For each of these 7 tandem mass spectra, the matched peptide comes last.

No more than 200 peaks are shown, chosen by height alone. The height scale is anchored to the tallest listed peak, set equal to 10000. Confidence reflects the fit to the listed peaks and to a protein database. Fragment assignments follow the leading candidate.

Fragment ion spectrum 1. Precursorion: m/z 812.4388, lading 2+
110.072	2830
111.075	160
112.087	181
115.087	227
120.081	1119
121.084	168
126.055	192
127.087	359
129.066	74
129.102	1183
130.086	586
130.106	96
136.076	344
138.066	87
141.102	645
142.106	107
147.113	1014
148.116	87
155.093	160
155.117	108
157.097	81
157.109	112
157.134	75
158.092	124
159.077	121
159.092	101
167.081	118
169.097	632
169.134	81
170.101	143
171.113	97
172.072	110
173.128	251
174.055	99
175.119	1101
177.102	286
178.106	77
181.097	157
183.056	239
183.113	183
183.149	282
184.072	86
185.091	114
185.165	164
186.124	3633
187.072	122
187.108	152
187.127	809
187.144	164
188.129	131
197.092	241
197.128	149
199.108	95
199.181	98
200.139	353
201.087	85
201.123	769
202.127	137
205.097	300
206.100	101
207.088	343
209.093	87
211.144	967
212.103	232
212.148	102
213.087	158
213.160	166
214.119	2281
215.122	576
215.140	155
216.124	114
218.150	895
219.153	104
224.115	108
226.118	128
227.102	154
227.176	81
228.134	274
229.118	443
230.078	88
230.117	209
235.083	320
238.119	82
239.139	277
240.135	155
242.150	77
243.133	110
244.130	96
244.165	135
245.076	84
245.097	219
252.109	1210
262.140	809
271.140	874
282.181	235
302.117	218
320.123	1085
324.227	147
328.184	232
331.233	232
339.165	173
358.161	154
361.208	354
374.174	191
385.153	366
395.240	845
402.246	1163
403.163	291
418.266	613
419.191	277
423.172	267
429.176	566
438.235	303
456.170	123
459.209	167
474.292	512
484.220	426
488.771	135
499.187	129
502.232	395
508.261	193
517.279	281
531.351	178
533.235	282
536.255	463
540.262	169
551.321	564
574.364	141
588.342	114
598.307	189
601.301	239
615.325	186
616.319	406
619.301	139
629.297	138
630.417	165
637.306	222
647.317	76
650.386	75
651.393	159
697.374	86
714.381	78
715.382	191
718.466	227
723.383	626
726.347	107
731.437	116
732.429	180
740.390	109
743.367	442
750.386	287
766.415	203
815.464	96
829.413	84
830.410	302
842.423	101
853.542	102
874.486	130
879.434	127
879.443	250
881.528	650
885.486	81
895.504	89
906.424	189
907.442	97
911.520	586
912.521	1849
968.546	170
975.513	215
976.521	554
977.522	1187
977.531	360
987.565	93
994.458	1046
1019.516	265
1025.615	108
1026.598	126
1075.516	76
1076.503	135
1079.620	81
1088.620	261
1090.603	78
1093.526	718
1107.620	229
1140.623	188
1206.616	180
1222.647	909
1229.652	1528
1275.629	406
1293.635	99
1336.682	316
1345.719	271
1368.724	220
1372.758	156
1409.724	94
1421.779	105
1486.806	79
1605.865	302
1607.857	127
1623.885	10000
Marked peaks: 110.072 -> H immonium | 111.075 -> H immonium 13C | 129.102 -> y1-H2O | 130.086 -> y1-NH3 | 130.106 -> y1-H2O 13C | 147.113 -> y1 | 148.116 -> y1 13C | 200.139 -> y2-H2O | 201.123 -> y2-NH3 | 202.127 -> y2-NH3 13C | 218.150 -> y2 | 219.153 -> y2 13C | 224.115 -> a2 | 235.083 -> b2-NH3 | 252.109 -> b2 | 328.184 -> int DVI | 331.233 -> y3 | 358.161 -> int LED | 418.266 -> y4 | 423.172 -> b4 | 459.209 -> int TLED | 508.261 -> a5 | 531.351 -> y5 | 536.255 -> b5 | 619.301 -> b6-H2O | 630.417 -> y6 | 637.306 -> b6 | 750.386 -> b7 | 874.486 -> y8 | 879.434 -> b8 | 987.565 -> y9 | 994.458 -> b9 | 1075.516 -> b10-H2O | 1076.503 -> b10-NH3 | 1088.620 -> y10 | 1093.526 -> b10 | 1206.616 -> b11 | 1275.629 -> b12-H2O | 1293.635 -> b12 | 1372.758 -> y13 | 1486.806 -> y14
Top hit: HNGNITLEDVISIAK
Confidence: 99%
Cleavages seen: 13 of 14

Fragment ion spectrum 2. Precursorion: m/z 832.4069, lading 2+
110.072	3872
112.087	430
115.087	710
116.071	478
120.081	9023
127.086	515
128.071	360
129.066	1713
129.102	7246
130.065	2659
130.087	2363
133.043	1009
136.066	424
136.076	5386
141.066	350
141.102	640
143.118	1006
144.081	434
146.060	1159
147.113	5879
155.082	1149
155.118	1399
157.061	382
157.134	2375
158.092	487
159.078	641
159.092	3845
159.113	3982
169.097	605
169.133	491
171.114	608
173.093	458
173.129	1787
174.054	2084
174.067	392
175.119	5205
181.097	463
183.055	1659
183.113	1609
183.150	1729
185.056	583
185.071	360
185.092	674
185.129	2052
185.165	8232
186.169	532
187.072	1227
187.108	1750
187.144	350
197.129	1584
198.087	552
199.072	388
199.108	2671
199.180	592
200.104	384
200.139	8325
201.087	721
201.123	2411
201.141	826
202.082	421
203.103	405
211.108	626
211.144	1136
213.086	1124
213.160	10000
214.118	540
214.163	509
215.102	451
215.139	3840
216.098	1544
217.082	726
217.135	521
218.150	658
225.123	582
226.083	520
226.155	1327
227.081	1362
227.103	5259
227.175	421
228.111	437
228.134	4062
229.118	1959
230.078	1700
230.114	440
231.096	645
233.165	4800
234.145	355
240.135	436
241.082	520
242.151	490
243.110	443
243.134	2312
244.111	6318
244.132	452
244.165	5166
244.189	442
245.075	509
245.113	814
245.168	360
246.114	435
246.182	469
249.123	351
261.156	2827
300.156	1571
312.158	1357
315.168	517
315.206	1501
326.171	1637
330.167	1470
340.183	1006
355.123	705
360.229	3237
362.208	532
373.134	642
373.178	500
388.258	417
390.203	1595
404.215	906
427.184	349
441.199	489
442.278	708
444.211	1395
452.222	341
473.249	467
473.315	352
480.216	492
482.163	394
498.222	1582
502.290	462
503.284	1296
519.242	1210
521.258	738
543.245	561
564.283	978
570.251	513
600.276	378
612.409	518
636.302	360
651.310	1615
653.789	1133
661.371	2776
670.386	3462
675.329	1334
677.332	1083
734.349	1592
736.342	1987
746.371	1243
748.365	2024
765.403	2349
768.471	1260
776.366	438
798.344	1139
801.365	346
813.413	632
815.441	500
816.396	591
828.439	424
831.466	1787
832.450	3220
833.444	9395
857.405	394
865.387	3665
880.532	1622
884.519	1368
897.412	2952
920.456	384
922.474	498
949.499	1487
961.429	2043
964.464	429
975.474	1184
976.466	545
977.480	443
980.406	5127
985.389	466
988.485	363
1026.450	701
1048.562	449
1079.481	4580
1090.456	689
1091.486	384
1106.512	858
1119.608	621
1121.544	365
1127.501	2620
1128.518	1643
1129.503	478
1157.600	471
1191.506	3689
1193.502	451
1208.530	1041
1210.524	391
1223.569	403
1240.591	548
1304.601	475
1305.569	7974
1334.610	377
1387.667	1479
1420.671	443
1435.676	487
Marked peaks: 120.081 -> F immonium | 129.102 -> y1-H2O | 130.087 -> y1-NH3 | 133.043 -> C(cam) immonium | 136.076 -> Y immonium | 147.113 -> y1 | 185.165 -> a2 | 186.169 -> a2 13C | 213.160 -> b2 | 214.163 -> b2 13C | 360.229 -> b3 | 362.208 -> int FIT | 473.315 -> b4 | 564.283 -> y5 | 651.310 -> y6 | 734.349 -> y7-CH4SO | 798.344 -> y7 | 897.412 -> y8-CH4SO | 949.499 -> b8-CH4SO | 1090.456 -> y9 | 1127.501 -> y10-CH4SO | 1191.506 -> y10 | 1240.591 -> y11-CH4SO | 1304.601 -> y11
Top hit: VIFITEYM(+15.99)SC(+57.02)GSLK
Confidence: 99%
Cleavages seen: 8 of 13

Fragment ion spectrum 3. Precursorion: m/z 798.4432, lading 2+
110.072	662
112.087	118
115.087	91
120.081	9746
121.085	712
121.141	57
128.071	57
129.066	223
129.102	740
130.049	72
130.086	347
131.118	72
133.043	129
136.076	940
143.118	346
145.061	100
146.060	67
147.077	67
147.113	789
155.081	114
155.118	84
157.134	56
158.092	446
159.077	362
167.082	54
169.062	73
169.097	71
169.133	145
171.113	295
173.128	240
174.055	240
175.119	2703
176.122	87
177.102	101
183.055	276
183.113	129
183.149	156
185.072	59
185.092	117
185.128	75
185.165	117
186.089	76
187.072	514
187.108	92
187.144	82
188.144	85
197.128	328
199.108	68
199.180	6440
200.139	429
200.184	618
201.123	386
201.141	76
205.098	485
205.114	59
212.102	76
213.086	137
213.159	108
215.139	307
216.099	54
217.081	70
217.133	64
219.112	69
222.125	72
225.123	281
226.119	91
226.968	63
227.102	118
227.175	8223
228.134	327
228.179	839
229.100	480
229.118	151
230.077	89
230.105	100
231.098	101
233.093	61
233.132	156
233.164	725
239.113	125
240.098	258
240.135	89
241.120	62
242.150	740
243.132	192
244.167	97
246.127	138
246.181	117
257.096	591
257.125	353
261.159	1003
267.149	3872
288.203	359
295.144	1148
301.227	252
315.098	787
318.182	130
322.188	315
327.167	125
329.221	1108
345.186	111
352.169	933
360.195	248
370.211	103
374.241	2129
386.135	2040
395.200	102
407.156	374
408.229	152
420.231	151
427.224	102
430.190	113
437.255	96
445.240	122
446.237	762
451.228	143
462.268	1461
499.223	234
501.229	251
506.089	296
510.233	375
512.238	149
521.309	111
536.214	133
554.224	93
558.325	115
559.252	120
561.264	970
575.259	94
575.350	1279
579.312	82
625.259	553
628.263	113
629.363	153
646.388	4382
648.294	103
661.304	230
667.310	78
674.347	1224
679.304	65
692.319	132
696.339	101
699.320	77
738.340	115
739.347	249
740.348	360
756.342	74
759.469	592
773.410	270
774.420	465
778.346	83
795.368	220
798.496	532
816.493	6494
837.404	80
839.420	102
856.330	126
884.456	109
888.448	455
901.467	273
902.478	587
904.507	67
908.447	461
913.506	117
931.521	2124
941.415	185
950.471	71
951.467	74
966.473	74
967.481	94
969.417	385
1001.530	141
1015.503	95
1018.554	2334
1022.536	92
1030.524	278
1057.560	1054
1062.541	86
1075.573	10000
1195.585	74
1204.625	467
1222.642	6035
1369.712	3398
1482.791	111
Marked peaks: 112.087 -> R-NH3 immonium | 120.081 -> F immonium | 121.085 -> F immonium 13C | 143.118 -> int GI-CO | 145.061 -> int GS | 157.134 -> int IA-CO | 158.092 -> y1-NH3 | 171.113 -> int GI | 173.128 -> int LS-CO | 175.119 -> y1 | 176.122 -> y1 13C | 177.102 -> int FG-CO | 183.113 -> int LS-H2O | 185.128 -> int IA | 199.180 -> a2 | 200.184 -> a2 13C | 201.123 -> int LS | 205.098 -> int FG | 227.175 -> b2 | 228.179 -> b2 13C | 233.164 -> int LF-CO | 242.150 -> int GIA | 261.159 -> int LF | 267.149 -> int FF-CO | 288.203 -> y2 | 295.144 -> int FF | 374.241 -> b3 | 407.156 -> int FGSD | 408.229 -> int LFF | 445.240 -> y4-NH3 | 462.268 -> y4 | 521.309 -> b4 | 558.325 -> y5-NH3 | 575.350 -> y5 | 629.363 -> y6-NH3 | 646.388 -> y6 | 759.469 -> y7 | 816.493 -> y8 | 913.506 -> y9-H2O | 931.521 -> y9 | 1001.530 -> y10-NH3 | 1018.554 -> y10 | 1057.560 -> y11-H2O | 1075.573 -> y11 | 1204.625 -> y12-H2O | 1222.642 -> y12 | 1369.712 -> y13 | 1482.791 -> y14
Top hit: LLFFGSDGIALSSLR
Confidence: 99%
Cleavages seen: 13 of 14

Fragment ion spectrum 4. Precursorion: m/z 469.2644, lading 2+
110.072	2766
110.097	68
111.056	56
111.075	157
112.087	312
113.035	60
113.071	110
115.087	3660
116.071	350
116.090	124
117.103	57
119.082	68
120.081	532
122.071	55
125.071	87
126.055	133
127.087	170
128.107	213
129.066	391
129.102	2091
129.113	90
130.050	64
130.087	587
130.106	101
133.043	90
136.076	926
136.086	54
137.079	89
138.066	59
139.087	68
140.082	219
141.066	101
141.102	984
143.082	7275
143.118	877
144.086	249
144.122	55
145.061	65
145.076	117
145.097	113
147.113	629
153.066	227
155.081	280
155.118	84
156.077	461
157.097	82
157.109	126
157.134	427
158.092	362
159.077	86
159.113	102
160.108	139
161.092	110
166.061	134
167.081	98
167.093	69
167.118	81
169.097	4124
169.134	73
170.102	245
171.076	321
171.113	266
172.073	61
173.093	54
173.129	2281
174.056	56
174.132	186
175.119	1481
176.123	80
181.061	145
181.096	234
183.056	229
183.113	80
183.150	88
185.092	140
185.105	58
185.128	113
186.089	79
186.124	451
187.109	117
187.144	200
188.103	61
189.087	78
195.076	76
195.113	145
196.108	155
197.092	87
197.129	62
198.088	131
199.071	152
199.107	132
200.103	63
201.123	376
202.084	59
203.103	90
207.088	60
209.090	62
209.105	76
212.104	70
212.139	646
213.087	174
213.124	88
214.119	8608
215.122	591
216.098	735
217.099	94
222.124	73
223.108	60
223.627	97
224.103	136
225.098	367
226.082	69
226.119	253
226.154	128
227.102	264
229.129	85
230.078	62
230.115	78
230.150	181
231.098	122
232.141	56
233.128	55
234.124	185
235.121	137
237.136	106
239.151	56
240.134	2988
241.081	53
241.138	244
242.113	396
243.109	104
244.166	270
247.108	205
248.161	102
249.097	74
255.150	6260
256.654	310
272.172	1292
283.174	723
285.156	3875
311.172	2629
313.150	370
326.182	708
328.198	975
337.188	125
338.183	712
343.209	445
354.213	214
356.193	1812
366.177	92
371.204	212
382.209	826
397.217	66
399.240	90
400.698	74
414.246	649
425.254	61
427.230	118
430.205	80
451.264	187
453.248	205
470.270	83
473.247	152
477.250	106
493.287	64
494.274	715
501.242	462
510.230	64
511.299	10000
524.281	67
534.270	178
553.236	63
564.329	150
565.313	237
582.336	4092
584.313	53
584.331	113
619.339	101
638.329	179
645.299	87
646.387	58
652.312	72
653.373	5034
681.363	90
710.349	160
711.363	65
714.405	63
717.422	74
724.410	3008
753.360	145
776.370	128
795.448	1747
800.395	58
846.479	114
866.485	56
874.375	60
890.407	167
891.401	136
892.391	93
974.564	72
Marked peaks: 112.087 -> R-NH3 immonium | 115.087 -> a2 | 116.090 -> a2 13C | 125.071 -> b2-H2O | 129.113 -> R immonium | 141.102 -> int AP-CO | 143.082 -> b2 | 144.086 -> b2 13C | 157.109 -> y1-H2O | 158.092 -> y1-NH3 | 169.097 -> int AP | 170.102 -> int AP 13C | 175.119 -> y1 | 176.123 -> y1 13C | 186.124 -> a3 | 196.108 -> b3-H2O | 214.119 -> b3 | 215.122 -> b3 13C | 240.134 -> int AAP | 241.138 -> int AAP 13C | 272.172 -> y2 | 285.156 -> b4 | 311.172 -> int AAAP | 326.182 -> y3-NH3 | 328.198 -> a5 | 337.188 -> int PAAP | 338.183 -> b5-H2O | 343.209 -> y3 | 356.193 -> b5 | 397.217 -> y4-NH3 | 414.246 -> y4 | 427.230 -> b6 | 494.274 -> y5-NH3 | 511.299 -> y5 | 524.281 -> b7 | 565.313 -> y6-NH3 | 582.336 -> y6 | 653.373 -> y7 | 724.410 -> y8 | 795.448 -> y9 | 866.485 -> y10
Top hit: AAAAAAPAAPR
Confidence: 99%
Cleavages seen: 10 of 10

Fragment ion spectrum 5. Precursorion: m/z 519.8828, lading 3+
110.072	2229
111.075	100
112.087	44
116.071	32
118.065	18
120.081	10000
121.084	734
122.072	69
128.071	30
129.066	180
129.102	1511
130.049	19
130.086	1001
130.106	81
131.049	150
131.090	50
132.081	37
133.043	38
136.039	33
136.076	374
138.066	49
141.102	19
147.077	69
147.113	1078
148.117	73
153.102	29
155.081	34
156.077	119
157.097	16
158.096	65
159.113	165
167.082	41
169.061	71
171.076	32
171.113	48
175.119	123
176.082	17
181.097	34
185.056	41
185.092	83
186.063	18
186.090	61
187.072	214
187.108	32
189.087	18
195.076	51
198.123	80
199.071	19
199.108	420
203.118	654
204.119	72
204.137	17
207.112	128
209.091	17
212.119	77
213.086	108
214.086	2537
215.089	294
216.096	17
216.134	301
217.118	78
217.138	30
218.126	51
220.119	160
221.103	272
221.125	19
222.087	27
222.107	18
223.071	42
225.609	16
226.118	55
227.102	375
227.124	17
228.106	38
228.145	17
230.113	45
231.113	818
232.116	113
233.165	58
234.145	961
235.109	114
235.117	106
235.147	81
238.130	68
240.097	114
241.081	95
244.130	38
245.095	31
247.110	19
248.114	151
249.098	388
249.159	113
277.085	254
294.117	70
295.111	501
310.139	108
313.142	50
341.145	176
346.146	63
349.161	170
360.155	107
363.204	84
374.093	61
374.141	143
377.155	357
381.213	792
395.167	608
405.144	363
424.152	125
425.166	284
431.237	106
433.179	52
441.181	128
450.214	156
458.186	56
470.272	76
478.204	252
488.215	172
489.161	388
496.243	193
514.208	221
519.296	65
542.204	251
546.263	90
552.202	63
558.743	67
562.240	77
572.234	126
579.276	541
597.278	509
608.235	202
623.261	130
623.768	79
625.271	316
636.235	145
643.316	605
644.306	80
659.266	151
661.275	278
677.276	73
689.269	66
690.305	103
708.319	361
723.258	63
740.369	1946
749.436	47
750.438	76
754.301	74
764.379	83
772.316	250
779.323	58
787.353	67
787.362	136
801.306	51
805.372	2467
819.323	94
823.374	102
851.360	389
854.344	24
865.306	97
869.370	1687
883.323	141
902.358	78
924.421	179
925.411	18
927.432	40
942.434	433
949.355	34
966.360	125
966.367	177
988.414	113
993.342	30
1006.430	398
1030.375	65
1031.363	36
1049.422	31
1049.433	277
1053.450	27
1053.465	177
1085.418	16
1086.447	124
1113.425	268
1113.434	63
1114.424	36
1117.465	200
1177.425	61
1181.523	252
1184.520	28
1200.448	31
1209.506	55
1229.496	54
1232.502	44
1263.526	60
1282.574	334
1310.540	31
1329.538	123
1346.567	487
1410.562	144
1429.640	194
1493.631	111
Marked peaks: 110.072 -> H immonium | 111.075 -> H immonium 13C | 120.081 -> F immonium | 121.084 -> F immonium 13C | 129.102 -> y1-H2O | 130.086 -> y1-NH3 | 130.106 -> y1-H2O 13C | 131.090 -> y1-NH3 13C | 147.113 -> y1 | 148.117 -> y1 13C | 199.108 -> int PE-CO | 207.112 -> int FS-CO | 209.091 -> int PE-H2O | 216.134 -> y2-H2O | 217.118 -> y2-NH3 | 217.138 -> y2-H2O 13C | 227.102 -> int PE | 228.106 -> int PE 13C | 231.113 -> b2-CH4SO | 232.116 -> b2-CH4SO 13C | 234.145 -> y2 | 235.109 -> int FS | 235.117 -> int HP | 235.147 -> y2 13C | 277.085 -> int M(+15.99)E | 295.111 -> b2 | 360.155 -> b3-CH4SO | 363.204 -> y3-H2O | 374.141 -> int PEM(+15.99) | 377.155 -> int EQH-H2O | 381.213 -> y3 | 395.167 -> int EQH | 405.144 -> int M(+15.99)EQ | 424.152 -> b3 | 458.186 -> b7²⁺ | 488.215 -> b4-CH4SO | 489.161 -> int PEM(+15.99)D | 496.243 -> y4 | 514.208 -> prec-NH3³⁺ | 542.204 -> int M(+15.99)EQH | 558.743 -> y9-H2O²⁺ | 579.276 -> y5-CH4SO | 623.261 -> y10-H2O²⁺ | 623.768 -> y10-H2O²⁺ 13C | 625.271 -> y5-H2O | 636.235 -> int PEM(+15.99)DF | 661.275 -> a5 | 689.269 -> b5 | 708.319 -> y6-CH4SO | 754.301 -> y6-H2O | 772.316 -> y6 | 779.323 -> prec²⁺ | 805.372 -> y7-CH4SO | 851.360 -> y7-H2O | 869.370 -> y7 | 942.434 -> y8-CH4SO | 988.414 -> y8-H2O | 1006.430 -> y8 | 1113.434 -> b9-CH4SO | 1117.465 -> y9-NH3 | 1177.425 -> b9 | 1263.526 -> y10 | 1346.567 -> y11-CH4SO | 1410.562 -> y11
Top hit: FM(+15.99)EQHPEM(+15.99)DFSK
Confidence: 99%
Cleavages seen: 11 of 11

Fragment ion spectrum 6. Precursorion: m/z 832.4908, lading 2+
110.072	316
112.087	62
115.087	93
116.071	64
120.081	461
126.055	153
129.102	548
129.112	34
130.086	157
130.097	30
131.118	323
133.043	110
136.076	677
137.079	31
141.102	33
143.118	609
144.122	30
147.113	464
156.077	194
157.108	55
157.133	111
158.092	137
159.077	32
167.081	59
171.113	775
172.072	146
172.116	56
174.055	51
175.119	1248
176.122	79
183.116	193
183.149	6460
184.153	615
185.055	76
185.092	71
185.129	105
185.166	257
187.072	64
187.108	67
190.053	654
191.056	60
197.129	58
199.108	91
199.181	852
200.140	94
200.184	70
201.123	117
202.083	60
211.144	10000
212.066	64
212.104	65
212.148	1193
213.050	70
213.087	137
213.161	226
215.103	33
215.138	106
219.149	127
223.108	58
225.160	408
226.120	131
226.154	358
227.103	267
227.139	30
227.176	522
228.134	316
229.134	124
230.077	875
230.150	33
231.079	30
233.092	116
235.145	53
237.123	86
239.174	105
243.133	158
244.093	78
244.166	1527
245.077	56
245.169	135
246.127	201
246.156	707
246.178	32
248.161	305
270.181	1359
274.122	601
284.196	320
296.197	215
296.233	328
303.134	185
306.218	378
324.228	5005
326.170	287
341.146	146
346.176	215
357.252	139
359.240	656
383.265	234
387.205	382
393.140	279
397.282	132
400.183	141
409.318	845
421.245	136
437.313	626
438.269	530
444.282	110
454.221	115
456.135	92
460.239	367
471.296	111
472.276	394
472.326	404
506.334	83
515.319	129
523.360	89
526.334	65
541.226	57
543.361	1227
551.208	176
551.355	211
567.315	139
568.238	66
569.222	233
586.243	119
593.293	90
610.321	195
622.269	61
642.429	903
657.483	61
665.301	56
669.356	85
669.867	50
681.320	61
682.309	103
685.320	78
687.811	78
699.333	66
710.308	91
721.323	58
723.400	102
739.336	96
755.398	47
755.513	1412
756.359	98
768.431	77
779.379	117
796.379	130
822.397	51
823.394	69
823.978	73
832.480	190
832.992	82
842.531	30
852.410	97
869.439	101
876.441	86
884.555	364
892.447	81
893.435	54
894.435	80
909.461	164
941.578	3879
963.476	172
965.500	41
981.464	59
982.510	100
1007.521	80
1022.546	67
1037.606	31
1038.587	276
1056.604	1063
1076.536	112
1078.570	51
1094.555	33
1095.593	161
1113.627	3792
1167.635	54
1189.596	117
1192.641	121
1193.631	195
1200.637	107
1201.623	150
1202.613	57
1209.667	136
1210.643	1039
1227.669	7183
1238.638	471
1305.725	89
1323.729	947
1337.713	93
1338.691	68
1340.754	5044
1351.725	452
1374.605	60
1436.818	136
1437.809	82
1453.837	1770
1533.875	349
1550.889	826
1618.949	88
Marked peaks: 112.087 -> R-NH3 immonium | 129.112 -> R immonium | 143.118 -> int VA-CO | 144.122 -> int VA-CO 13C | 157.108 -> y1-H2O | 157.133 -> int AL-CO | 158.092 -> y1-NH3 | 159.077 -> int GE-CO | 171.113 -> int VA | 172.072 -> int NG | 172.116 -> int VA 13C | 175.119 -> y1 | 176.122 -> y1 13C | 183.149 -> a2 | 184.153 -> a2 13C | 185.129 -> int AL | 185.166 -> int LV-CO | 187.072 -> int GE | 199.181 -> int II-CO | 200.140 -> int IN-CO | 200.184 -> int II-CO 13C | 211.144 -> b2 | 212.148 -> b2 13C | 213.161 -> int LV | 215.138 -> int EL-CO | 227.176 -> int II | 228.134 -> int IN | 230.077 -> int GDG | 231.079 -> int GDG 13C | 243.133 -> int EL | 246.156 -> y2 | 284.196 -> int LVA | 296.233 -> a3 | 306.218 -> b3-H2O | 324.228 -> b3 | 359.240 -> y3 | 397.282 -> int LVAL | 400.183 -> int INGD | 409.318 -> a4 | 437.313 -> b4 | 438.269 -> int PIIN | 471.296 -> y9²⁺ | 472.326 -> y4 | 523.360 -> a5 | 526.334 -> y5-NH3 | 543.361 -> y5 | 551.355 -> b5 | 610.321 -> int PIINGD | 642.429 -> y6 | 723.400 -> b7 | 755.513 -> y7 | 823.978 -> prec-NH3²⁺ | 884.555 -> y8 | 892.447 -> b9-NH3 | 909.461 -> b9 | 941.578 -> y9 | 1022.546 -> b10 | 1038.587 -> y10-H2O | 1056.604 -> y10 | 1113.627 -> y11 | 1209.667 -> y12-H2O | 1210.643 -> y12-NH3 | 1227.669 -> y12 | 1323.729 -> y13-NH3 | 1340.754 -> y13 | 1436.818 -> y14-NH3 | 1453.837 -> y14 | 1533.875 -> y15-NH3 | 1550.889 -> y15
Top hit: LPIINGDGELVALIAR
Confidence: 99%
Cleavages seen: 15 of 15

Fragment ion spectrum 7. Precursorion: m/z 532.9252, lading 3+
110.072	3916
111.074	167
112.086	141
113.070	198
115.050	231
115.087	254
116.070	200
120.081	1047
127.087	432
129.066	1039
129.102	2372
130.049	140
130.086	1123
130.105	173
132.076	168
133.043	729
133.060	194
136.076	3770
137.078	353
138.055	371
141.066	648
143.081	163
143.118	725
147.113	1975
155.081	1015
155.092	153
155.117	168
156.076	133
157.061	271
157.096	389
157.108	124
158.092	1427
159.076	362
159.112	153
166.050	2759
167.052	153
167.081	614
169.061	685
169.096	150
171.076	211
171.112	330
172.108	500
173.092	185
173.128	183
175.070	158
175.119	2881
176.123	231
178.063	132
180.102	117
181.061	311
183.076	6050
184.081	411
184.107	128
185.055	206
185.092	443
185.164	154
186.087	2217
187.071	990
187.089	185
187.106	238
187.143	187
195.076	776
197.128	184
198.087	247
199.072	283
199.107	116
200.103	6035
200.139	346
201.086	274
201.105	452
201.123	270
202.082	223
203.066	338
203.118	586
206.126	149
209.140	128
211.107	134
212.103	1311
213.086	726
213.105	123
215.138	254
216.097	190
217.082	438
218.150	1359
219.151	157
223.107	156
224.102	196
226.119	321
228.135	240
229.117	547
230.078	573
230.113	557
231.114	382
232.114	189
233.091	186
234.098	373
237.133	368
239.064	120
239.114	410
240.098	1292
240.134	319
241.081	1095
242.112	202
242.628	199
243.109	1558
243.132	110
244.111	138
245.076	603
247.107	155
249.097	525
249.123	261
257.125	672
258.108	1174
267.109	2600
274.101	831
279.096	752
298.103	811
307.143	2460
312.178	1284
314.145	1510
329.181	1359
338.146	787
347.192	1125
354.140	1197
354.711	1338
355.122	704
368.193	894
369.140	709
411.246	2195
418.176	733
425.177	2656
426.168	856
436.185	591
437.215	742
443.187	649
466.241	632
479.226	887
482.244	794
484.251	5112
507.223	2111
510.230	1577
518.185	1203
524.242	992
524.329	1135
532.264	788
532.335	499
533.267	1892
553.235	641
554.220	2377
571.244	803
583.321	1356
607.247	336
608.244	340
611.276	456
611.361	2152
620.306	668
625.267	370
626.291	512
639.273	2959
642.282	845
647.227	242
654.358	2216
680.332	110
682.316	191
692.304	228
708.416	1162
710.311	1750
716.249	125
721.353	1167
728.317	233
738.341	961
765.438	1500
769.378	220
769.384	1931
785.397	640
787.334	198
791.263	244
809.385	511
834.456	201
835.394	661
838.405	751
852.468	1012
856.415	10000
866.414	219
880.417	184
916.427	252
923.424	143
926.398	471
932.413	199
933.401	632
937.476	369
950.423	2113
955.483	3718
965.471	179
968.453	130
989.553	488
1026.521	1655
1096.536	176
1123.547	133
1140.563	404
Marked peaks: 110.072 -> H immonium | 111.074 -> H immonium 13C | 129.102 -> y1-H2O | 130.086 -> y1-NH3 | 130.105 -> y1-H2O 13C | 147.113 -> y1 | 172.108 -> a2 | 183.076 -> b2-NH3 | 184.081 -> b2-NH3 13C | 200.103 -> b2 | 200.139 -> y2-H2O | 201.105 -> b2 13C | 201.123 -> y2-NH3 | 218.150 -> y2 | 219.151 -> y2 13C | 242.628 -> y4²⁺ | 243.109 -> int GAN | 243.132 -> y4²⁺ 13C | 244.111 -> int GAN 13C | 257.125 -> int ANA | 298.103 -> b3-NH3 | 314.145 -> int GANA | 329.181 -> y3-H2O | 338.146 -> int HEA | 347.192 -> y3 | 354.140 -> b4-H2O | 355.122 -> b4-NH3 | 425.177 -> b5-H2O | 437.215 -> int EAVH | 443.187 -> b5 | 466.241 -> y4-H2O | 484.251 -> y4 | 583.321 -> y5 | 654.358 -> y6 | 710.311 -> b8-NH3
Top hit: AQDGANAVSEAVHEAK
Confidence: 98%
Cleavages seen: 8 of 15

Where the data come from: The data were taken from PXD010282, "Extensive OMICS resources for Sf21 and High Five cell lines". Species in the dataset: Spodoptera frugiperda and Trichoplusia ni. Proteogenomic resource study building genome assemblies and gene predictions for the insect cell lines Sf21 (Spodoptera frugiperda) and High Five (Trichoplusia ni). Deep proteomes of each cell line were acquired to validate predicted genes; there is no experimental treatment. Enzyme used for proteolysis: trypsin. Peaks come from MaxQuant's processed lists, in which most multiply charged fragments are given as 1+.